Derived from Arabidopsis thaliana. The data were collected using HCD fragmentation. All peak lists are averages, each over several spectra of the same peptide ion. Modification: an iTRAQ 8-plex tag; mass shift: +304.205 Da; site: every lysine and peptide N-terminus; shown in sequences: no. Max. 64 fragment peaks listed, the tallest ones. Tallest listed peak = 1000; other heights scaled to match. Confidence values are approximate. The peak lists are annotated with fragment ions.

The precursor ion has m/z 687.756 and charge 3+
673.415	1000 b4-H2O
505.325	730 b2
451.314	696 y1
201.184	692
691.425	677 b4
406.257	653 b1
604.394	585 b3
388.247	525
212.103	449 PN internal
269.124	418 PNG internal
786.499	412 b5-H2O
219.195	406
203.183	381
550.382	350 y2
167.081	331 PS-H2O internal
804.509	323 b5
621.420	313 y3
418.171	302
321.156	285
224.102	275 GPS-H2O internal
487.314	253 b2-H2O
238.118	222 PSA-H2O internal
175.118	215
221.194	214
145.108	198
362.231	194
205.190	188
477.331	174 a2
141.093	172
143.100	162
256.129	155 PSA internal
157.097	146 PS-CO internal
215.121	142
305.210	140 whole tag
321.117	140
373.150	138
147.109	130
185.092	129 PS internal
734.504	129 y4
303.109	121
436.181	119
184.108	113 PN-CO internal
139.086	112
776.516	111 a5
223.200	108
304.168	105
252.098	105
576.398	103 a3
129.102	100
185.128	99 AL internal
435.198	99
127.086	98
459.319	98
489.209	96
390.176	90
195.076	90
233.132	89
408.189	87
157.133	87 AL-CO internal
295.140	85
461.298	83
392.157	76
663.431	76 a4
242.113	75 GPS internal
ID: TVVSIPNGPSALAVK (confidence 99%)
Formula: C79[13C]14H161N23[15N]2O26
Theoretical neutral mass: 2060.2455 Da
Intensity explained: 60%
Cleavages seen: 9 of 14